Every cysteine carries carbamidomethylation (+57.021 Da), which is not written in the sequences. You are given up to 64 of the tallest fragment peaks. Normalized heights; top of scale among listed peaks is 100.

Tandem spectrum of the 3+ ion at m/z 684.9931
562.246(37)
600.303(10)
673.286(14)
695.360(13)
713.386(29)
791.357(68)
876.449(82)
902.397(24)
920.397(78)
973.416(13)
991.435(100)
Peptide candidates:
* ADKPSTLYWAETQDGGDAK, 0.90
Mods: none
Molecular formula: C89H133N23O33
Calculated monoisotopic mass: 2051.9436 Da
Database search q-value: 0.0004
Observed mass: 2051.957 Da
Residues whose order the peaks leave open: A1-T6, T12-Q13, D14-K19
Peak annotations:
- 562.246: y6
- 600.303: b6
- 673.286: y7-17
- 713.386: b7
- 791.357: y8
- 876.449: b8
- 902.397: y9-18
- 920.397: y9
- 973.416: y10-18
- 991.435: y10

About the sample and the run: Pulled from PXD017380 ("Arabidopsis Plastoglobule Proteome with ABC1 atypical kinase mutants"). Sample species: Arabidopsis thaliana. The sample: strain: Col-0; time: 2.5 weeks growth; medium: soil, 16 hour photoperiod. Enzymatic digestion was performed using trypsin. Analysis was carried out on Q Exactive.